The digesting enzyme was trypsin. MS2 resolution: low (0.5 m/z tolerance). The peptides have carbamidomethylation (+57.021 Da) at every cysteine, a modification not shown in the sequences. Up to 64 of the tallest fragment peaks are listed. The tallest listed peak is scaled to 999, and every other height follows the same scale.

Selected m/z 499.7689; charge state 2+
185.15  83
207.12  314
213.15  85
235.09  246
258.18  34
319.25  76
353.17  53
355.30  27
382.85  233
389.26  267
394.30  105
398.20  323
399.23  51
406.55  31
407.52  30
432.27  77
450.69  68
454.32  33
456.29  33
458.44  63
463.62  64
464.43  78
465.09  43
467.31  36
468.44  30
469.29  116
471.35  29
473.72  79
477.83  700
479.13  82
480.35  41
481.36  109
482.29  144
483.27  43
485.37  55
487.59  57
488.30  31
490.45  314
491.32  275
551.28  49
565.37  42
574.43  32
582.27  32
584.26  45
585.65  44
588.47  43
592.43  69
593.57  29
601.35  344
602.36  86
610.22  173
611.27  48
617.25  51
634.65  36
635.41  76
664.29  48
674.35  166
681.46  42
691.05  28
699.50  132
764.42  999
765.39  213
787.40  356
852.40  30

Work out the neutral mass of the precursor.
The calculation (m/z − 1.00728) × 2 returns 997.523 Da.

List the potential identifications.
SFYVINQK (confidence 99%)

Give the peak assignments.
207.12 (a2); 235.09 (b2); 258.18 (y2-17); 382.85 (y6^2); 389.26 (y3); 398.20 (b3); 399.23 (b3+i); 456.29 (y7^2); 479.13 (b4-18); 490.45 (parent-18^2); 582.27 (a5); 601.35 (y5); 602.36 (y5+i); 610.22 (b5); 611.27 (b5+i); 764.42 (y6); 765.39 (y6+i); 852.40 (b7)